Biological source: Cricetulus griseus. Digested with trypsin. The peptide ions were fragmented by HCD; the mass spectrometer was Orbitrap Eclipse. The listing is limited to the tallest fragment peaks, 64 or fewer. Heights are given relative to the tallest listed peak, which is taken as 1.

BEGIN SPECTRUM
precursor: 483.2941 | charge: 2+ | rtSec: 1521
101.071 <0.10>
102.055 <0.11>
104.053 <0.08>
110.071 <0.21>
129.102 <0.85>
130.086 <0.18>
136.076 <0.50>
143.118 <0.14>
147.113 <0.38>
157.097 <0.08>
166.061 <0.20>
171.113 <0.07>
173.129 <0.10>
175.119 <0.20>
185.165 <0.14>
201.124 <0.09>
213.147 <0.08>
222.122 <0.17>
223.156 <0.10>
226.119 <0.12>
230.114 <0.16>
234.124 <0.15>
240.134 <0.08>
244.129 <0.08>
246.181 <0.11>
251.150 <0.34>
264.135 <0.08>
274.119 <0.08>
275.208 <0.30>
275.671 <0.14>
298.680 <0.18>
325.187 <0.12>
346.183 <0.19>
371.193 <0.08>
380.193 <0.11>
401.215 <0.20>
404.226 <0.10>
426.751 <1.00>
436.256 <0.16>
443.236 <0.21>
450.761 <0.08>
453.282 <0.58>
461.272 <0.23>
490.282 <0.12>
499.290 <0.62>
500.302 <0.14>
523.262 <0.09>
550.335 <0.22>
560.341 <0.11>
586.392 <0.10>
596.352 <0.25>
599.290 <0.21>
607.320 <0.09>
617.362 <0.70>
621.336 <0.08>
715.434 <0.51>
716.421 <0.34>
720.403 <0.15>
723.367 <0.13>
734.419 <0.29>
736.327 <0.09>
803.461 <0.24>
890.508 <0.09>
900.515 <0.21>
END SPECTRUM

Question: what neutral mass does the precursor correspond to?
964.574 Da, i.e. (m/z − 1.00728) × 2.

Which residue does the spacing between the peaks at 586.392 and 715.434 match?
A difference of 129.042 is observed; it matches glutamate (E), residue mass 129.043.

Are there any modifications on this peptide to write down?
None to report.

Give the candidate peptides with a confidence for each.
IHEIQVVK 99%

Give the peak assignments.
426.75 = y7^2; 129.10 = y1-H2O; 715.43 = y6; 147.11 = y1; 251.15 = b2; 110.07 = immonium H; 130.09 = y1-NH3; 720.40 = b6; 380.19 = b3; 102.06 = immonium E; 246.18 = y2; 586.39 = y5; 223.16 = a2; 101.07 = immonium Q; 621.34 = b5; 371.19 = int(EIQ)
Apparently also in the isolation window: KNPLPPSVGVADKK, charge 3, m/z 483.95; its peaks: 275.21 = y2; 453.28 = b4; 461.27 = y4; 550.34 = b5; 560.34 = y5; 617.36 = y6; 734.42 = b7; 803.46 = y8; 890.51 = b9; 900.52 = y9